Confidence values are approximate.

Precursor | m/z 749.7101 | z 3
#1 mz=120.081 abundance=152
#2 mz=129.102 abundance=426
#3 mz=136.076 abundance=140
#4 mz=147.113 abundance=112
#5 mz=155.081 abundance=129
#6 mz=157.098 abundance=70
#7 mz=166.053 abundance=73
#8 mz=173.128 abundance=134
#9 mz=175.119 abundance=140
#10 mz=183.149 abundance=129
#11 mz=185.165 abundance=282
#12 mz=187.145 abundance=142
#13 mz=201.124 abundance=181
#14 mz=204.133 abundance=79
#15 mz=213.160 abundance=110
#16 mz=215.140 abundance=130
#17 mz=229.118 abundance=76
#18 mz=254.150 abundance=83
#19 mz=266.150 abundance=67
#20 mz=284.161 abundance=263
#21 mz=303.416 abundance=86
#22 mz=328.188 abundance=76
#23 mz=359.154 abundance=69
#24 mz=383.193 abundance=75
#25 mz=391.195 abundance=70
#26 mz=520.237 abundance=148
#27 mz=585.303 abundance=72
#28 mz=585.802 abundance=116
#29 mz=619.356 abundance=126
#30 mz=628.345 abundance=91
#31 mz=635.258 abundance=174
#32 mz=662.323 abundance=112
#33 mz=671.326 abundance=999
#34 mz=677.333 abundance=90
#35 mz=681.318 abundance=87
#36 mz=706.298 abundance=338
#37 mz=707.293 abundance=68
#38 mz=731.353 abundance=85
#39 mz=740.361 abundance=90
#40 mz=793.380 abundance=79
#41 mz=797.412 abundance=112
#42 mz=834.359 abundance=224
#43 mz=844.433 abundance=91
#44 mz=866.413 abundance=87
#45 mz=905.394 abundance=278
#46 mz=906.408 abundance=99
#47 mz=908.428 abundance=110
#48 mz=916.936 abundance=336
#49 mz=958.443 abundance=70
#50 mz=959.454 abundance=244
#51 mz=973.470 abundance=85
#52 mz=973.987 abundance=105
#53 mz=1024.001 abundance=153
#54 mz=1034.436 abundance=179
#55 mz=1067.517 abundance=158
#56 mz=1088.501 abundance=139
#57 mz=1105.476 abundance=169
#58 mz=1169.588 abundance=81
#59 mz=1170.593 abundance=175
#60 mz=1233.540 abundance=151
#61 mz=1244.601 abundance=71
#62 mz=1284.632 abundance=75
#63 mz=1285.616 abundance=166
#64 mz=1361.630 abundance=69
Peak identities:
175.119,y1 +R
391.195,y3 +SE
520.237,y4 +E
635.258,y5 +D
706.298,y6 +A
834.359,y7 +Q
905.394,y8 +A
1034.436,y9 +E
1105.476,y10 +A
1233.540,y11 +Q
1361.630,y12 +K
681.318,y12^2+
866.413,y15^2+ +EQL
916.936,y16^2+ +T
973.470,y17^2+ +I
1024.001,y18^2+ +T
1067.517,y19^2+ +S
201.124,b2 +LS
793.380,y14-NH3^2+
908.428,y16-NH3^2+
284.161,b3-H2O
173.128,a2
359.154,internal TEQ
Candidate: LSTITEQLKQAEAQADESER
Reliability: very high, 99%
Not ruled out: none close
Calculated monoisotopic mass: 2246.1026 Da | Precursor error: +2.6 ppm | Matched intensity: 39% | Bond coverage: 16 of 19 | Observed mass: 2246.108 Da | Stretches of unproven order: E6-L8, S18-E19

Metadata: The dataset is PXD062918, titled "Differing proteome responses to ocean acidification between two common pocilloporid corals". This sample is of Stylophora pistillata origin. Recorded for this sample: material: whole body tissue; treatment: seawater pCO2 ~480 ppm (control); time: 62 days; medium: seawater at 28 C; method: Q Exactive HF, label-free. Peptides were generated by digestion with trypsin. The data were collected using HCD fragmentation.